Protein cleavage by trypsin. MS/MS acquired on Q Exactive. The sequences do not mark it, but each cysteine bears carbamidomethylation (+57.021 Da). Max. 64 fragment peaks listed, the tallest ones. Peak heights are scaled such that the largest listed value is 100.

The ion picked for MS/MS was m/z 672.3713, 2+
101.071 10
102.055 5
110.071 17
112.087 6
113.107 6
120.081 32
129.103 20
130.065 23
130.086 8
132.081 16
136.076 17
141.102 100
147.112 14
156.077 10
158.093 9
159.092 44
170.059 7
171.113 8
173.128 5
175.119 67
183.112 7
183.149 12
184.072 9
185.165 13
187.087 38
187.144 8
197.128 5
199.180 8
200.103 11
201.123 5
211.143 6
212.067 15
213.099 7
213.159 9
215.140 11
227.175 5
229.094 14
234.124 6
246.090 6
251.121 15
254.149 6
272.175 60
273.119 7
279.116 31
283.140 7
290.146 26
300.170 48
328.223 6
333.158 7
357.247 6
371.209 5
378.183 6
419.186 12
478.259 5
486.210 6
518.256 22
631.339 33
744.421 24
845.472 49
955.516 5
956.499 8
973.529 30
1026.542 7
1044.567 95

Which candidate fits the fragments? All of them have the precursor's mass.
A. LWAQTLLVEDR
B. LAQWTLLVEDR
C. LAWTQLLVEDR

(A)

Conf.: 99%
Labelled peaks: Q immonium 101.071; E immonium 102.055; R-NH3 immonium 112.087; y1-NH3 158.093; W immonium 159.092; y1 175.119; LV-CO internal 185.165; TL-CO internal 187.144; TL-H2O internal 197.128; LL-CO internal 199.180; AQ internal 200.103; LV internal 213.159; TL internal 215.140; LL internal 227.175; a2 272.175; y2-NH3 273.119; y2 290.146; b2 300.170; TLL internal 328.223; b3 371.209; y3 419.186; y8-H2O 2+ 478.259; y4 518.256; y5 631.339; y6 744.421; y7 845.472; y8-H2O 955.516; y8-NH3 956.499; y8 973.529; y9 1044.567